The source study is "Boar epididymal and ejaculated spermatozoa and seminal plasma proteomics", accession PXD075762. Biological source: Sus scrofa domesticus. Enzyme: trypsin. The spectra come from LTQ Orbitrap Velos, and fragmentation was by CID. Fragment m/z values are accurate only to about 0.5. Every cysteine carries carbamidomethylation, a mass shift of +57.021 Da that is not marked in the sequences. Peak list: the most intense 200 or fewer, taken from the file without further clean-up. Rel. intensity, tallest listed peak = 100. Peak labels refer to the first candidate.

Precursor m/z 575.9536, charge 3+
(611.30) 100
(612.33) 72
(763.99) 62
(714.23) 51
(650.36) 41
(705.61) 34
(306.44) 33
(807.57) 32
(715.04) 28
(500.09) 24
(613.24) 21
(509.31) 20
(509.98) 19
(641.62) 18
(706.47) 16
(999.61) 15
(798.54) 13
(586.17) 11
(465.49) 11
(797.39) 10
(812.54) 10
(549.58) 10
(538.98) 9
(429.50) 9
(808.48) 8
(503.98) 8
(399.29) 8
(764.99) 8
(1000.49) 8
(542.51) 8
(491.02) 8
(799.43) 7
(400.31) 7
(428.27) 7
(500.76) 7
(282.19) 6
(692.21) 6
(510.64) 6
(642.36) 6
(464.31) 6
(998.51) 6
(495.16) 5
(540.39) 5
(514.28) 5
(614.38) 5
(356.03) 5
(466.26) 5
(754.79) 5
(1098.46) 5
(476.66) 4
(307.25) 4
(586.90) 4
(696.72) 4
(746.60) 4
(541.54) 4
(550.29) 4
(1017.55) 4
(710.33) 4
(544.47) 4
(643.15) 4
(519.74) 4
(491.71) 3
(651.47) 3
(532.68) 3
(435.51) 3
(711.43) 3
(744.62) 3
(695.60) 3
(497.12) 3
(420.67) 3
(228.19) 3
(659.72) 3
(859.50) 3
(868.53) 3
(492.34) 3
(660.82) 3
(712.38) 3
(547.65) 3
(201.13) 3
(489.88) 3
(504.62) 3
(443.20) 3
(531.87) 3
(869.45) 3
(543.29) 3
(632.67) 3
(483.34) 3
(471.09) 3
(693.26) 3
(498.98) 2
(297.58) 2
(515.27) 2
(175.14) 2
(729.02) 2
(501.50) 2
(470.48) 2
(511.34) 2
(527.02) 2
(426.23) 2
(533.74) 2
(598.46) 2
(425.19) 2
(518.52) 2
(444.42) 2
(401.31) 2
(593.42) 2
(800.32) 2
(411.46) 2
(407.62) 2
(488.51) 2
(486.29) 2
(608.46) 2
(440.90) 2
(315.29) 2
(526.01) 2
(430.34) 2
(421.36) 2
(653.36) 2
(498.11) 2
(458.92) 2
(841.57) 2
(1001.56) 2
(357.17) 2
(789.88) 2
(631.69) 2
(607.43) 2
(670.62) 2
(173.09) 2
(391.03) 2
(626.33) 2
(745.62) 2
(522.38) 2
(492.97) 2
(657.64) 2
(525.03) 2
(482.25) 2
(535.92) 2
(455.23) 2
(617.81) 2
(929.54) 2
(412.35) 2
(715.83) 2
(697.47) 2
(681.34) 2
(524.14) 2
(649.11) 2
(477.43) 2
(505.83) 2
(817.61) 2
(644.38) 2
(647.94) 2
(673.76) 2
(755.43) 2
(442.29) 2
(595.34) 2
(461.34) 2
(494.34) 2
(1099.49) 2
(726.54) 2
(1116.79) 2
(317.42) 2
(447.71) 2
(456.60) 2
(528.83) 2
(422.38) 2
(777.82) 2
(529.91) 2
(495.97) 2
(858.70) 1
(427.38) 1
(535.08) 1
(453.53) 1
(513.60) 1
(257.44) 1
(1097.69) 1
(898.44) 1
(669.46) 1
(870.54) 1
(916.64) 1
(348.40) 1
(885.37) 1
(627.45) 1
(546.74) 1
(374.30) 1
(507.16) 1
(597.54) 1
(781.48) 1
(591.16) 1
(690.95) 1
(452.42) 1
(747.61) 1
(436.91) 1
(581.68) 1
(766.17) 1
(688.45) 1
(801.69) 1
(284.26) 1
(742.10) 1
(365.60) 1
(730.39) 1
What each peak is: 175.14 -> y1 +R, 399.29 -> y3 +SH, 514.28 -> y4 +D, 611.30 -> y5 +P, 306.44 -> y5^2, 710.33 -> y6 +V, 797.39 -> y7 +S, 868.53 -> y8 +A, 586.17 -> y11^2 +SSQ, 714.23 -> y13^2 +QQ, 201.13 -> b2 +LS, 428.27 -> b4 +VQ, 429.50 -> b8^2, 465.49 -> b9^2 +A, 500.09 -> b10-H2O^2, 549.58 -> b11-H2O^2
Peptide: LSVQQSSQASVPDSHR - 0.99
PTMs: none
Error: -3.0 ppm
Matched intensity: 25%
Bonds covered: 11 of 15
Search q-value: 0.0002
Observed mass: 1724.839 Da